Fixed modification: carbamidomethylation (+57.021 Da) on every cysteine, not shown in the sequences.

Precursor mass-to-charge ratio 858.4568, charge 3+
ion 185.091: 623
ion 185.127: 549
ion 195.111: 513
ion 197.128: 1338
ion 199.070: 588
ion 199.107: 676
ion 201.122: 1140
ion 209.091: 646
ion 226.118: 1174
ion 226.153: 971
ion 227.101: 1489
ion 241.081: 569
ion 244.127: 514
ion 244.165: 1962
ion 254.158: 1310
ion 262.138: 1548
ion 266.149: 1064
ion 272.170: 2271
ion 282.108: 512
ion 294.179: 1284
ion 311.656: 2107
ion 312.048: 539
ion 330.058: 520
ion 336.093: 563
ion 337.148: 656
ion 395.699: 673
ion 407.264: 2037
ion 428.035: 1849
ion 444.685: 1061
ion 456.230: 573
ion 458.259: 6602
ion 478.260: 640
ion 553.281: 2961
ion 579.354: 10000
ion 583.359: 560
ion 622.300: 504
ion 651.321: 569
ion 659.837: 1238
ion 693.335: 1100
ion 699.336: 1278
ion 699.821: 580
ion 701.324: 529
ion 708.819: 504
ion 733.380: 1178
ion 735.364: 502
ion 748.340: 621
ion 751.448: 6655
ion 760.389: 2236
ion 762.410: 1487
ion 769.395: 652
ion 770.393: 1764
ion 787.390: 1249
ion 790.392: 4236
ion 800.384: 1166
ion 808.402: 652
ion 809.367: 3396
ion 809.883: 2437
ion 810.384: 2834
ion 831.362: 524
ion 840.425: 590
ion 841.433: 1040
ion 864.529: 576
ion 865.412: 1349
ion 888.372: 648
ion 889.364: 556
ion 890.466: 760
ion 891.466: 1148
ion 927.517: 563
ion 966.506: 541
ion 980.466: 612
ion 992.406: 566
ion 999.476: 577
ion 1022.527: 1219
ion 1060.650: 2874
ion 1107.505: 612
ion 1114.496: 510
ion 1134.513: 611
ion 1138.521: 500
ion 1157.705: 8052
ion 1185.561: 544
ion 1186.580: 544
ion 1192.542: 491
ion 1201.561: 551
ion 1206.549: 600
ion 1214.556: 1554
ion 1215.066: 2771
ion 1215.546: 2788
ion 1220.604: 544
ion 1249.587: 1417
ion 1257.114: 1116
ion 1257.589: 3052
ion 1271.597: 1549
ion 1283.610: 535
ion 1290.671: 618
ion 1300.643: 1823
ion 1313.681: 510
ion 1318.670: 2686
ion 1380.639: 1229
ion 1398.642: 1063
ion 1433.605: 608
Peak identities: y2 = 272.170 | y5 = 583.359 | y7 = 751.448 | y8 = 864.529 | y10 = 1060.650 | y11 = 1157.705 | y11++ = 579.354 | b7 = 699.336 | b13++ = 708.819 | b2-H2O = 199.070 | b9-H3PO4 = 865.412 | b13-H3PO4 = 1318.670 | b13-H2O = 1398.642 | b13-H3PO4++ = 659.837 | b13-H2O++ = 699.821 | b14-H2O++ = 748.340 | internal PAP = 266.149 | internal VPP = 294.179 | internal PPVL = 407.264
Sequence: ESSPAARPS[Phospho]PEKVPPVLPAPLTPR
Reliability: 0.75
Alternatives: ESS[Phospho]PAARPSPEKVPPVLPAPLTPR [0.10]
The peaks do not settle the modification site.
Measured neutral mass: 2572.349 Da

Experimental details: Species in the dataset: Macaca mulatta and Rattus norvegicus. Experimental condition: material: dorsolateral prefrontal cortex; time: 25.3 years of age; age group: aged; extract: heat-stable fraction, TiO2 phosphopeptide enrichment. Proteins were subjected to digestion with trypsin. Instrument | Q Exactive.